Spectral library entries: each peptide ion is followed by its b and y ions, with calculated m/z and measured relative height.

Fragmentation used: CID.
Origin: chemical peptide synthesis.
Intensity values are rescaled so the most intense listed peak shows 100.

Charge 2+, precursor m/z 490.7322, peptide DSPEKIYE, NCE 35
148.060 4 y1
203.066 5 b2
311.124 11 y2
389.703 100 y6++
417.206 2 b7++
424.208 2 y3
433.219 2 y7++
552.303 2 y4
670.341 8 b6
681.345 2 y5
778.398 15 y6
833.404 10 b7

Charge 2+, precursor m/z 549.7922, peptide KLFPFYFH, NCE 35
156.077 4 y1
242.186 11 b2
303.145 11 y2
355.668 5 y5++
389.255 27 b3
429.203 9 y6++
466.208 9 y3
472.257 2 b7++
486.307 2 b4
613.277 7 y4
633.376 4 b5
710.330 100 y5
796.439 12 b6
857.398 81 y6
943.508 38 b7
970.482 46 y7

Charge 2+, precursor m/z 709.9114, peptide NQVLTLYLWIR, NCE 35
243.109 40 b2
288.203 30 y2
342.177 59 b3
455.261 31 b4
474.282 92 y3
482.784 2 y7++
539.326 10 y8++
556.309 18 b5
587.366 51 y4
588.861 2 y9++
652.890 9 y10++
669.393 28 b6
750.430 100 y5
832.456 23 b7
863.514 39 y6
945.540 46 b8
964.561 88 y7
1077.646 93 y8
1131.620 30 b9
1176.714 72 y9
1244.704 24 b10

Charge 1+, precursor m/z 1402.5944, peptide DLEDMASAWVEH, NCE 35
473.188 9 b4
570.267 51 y4
641.304 24 y5
675.265 28 b6
728.336 52 y6
762.297 16 b7
799.373 29 y7
833.335 43 b8
930.414 68 y8
1019.414 100 b9
1045.441 24 y9
1118.482 84 b10
1174.483 9 y10
1247.525 61 b11
1287.567 74 y11

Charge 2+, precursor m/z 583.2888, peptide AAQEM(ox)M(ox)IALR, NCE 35
175.119 8 y1
271.140 6 b3
288.203 23 y2
359.240 49 y3
383.701 1 y6++
400.183 8 b4
448.222 2 y7++
472.324 17 y4
512.252 100 y8++
547.218 28 b5
619.360 16 y5
694.253 5 b6
766.395 23 y6
807.338 39 b7
878.375 23 b8
895.438 38 y7
991.459 26 b9
1023.496 5 y8

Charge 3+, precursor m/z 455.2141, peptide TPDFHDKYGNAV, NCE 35
189.123 5 y2
199.108 2 b2
299.635 5 b5++
314.135 9 b3
326.177 5 y6++
357.148 2 b6++
360.188 4 y4
383.690 4 y7++
525.754 23 y9++
531.238 4 b9++
583.267 33 y10++
588.259 9 b10++
623.778 88 b11++
631.794 100 y11++
651.346 4 y6
766.373 5 y7

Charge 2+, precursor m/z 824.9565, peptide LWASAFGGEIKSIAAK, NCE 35
289.187 8 y3
300.171 14 b2
371.208 7 b3
402.271 6 y4
430.266 2 y8++
458.240 7 b4
458.777 2 y9++
487.287 3 y10++
489.303 18 y5
529.277 13 b5
560.822 10 y11++
580.809 4 b11++
596.340 7 y12++
617.398 19 y6
624.325 3 b12++
639.856 46 y13++
675.375 62 y14++
676.345 47 b6
680.867 3 b13++
716.385 5 b14++
730.482 21 y7
733.367 8 b7
751.904 7 b15++
768.414 36 y15++
790.388 6 b8
859.525 10 y8
916.546 31 y9
919.431 8 b9
973.568 100 y10
1032.515 11 b10
1120.636 96 y11
1160.610 4 b11
1191.673 32 y12
1247.642 8 b12
1278.705 31 y13
1349.742 31 y14
1360.726 17 b13
1431.763 15 b14
1502.800 14 b15